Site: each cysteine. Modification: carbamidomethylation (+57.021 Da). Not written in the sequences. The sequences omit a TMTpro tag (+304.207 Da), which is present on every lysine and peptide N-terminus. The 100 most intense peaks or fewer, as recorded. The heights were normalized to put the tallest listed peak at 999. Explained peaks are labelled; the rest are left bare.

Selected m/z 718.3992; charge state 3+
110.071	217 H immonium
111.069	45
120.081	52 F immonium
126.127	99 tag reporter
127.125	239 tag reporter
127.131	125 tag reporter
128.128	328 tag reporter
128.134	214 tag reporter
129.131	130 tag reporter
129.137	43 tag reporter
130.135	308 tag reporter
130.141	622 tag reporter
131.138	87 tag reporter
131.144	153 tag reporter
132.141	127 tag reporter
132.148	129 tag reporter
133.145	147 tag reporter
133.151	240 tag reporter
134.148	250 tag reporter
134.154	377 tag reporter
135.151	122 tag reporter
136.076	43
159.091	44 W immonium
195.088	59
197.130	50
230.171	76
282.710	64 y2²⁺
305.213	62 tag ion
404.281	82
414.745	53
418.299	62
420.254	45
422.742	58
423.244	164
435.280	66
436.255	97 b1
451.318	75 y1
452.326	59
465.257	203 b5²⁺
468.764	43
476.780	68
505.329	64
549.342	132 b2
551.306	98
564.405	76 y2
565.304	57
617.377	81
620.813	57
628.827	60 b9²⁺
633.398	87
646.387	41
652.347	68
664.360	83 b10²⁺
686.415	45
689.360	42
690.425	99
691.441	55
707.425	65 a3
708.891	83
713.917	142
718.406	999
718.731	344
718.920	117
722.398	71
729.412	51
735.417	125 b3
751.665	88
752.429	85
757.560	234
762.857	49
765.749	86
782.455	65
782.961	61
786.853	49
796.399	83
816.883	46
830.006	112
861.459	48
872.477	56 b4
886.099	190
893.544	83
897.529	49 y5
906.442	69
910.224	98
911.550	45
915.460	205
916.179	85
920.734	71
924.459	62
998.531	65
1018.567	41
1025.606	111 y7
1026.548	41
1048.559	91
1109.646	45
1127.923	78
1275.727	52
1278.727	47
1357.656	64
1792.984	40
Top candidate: MLWHGAQAGAFDLK
Assignment confidence: 99%
Modifications: only the fixed ones
Calculated monoisotopic mass: 2152.1749 Da
Mass error: +0.4 ppm
Share of listed intensity explained: 47%
Backbone bonds with an ion: 10 of 13
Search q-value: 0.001
Source protein: Delta-aminolevulinic acid dehydratase (ALAD, P13716)
Position in protein: 284-297
Taxon: Homo sapiens
Precursor neutral mass: 2152.176 Da
Order not shown by the fragments: A6-Q7, A8-G9, F11-D12

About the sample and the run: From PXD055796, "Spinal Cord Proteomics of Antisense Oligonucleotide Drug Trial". Sample source (organism): Homo sapiens. Recorded for this sample: run type: fraction series; material: spinal cord tissue; extract: high-pH reversed-phase peptide fraction; fraction: 25. Protease for the digest: trypsin. Fragmentation: HCD; instrument: Orbitrap Astral.